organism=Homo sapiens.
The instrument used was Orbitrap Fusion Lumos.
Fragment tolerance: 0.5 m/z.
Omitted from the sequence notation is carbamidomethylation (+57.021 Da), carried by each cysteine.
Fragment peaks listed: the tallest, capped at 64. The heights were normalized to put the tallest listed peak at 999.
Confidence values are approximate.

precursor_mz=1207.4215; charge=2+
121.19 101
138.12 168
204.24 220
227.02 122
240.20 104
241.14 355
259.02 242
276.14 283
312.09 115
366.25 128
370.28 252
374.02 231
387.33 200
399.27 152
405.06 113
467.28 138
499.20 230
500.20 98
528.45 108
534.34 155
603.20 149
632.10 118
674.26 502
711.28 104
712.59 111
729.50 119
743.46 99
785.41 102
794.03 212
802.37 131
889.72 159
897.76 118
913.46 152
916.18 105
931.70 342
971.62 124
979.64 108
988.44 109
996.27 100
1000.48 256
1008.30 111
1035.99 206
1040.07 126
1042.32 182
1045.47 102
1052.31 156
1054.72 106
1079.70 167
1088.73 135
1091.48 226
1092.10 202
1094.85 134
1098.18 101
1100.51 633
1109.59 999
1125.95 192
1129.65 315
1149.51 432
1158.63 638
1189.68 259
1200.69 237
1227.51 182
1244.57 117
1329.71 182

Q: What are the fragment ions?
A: 241.14 b2-18 | 259.02 b2 | 276.14 y2 | 405.06 y3 | 499.20 b4-18 | 500.20 b4-18 isotope | 534.34 y4 | 603.20 y5-98 | 632.10 b5 | 674.26 y6-98 | 802.37 y7-98 | 1158.63 parent-98^2+ | 1227.51 y10-98

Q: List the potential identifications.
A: EEEEDEQEAS(ph)EEKAS(ph)EEEK
Conf.: firm, 99%